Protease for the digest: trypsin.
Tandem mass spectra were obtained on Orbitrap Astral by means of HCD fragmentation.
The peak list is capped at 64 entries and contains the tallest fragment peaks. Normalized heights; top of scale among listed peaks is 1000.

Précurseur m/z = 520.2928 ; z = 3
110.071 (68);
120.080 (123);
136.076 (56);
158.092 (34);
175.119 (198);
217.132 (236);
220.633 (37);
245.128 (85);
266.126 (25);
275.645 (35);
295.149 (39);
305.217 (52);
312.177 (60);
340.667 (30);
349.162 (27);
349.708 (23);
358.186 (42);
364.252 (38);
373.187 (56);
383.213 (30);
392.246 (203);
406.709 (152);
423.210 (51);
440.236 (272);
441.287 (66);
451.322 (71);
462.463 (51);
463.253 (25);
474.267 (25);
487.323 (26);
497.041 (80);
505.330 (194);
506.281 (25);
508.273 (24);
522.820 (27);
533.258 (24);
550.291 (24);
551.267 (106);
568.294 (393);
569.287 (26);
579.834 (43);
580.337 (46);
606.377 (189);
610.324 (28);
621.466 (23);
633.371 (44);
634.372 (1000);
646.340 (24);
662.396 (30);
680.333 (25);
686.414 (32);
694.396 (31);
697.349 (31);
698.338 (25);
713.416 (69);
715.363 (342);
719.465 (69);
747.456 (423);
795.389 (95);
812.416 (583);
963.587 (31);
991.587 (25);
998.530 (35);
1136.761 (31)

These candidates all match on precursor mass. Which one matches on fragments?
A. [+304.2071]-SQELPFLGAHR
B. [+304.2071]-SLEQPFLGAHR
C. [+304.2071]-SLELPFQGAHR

C, which is [+304.2071]-SLELPFQGAHR.

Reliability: 0.99
Matched peaks: b3 (634.372) | y7 (812.416) | b4 (747.456) | y5 (568.294) | y6 (715.363) | y4 (440.236) | PF-CO internal (217.132) | b1 (392.246) | y1 (175.119) | b2 (505.330) | a3 (606.377) | y7(2+) (406.709) | imm. F (120.080) | y5-NH3 (551.267) | y7-NH3 (795.389) | PF internal (245.128) | a4 (719.465) | imm. H (110.071) | y2 (312.177) | PFQ internal (373.187) | tag ion (305.217) | y4-NH3 (423.210) | y6(2+) (358.186) | y2-NH3 (295.149) | a1 (364.252) | y1-NH3 (158.092) | y3 (383.213) | b2-H2O (487.323) | y6-NH3 (698.338) | y8(2+) (463.253) | GAH internal (266.126)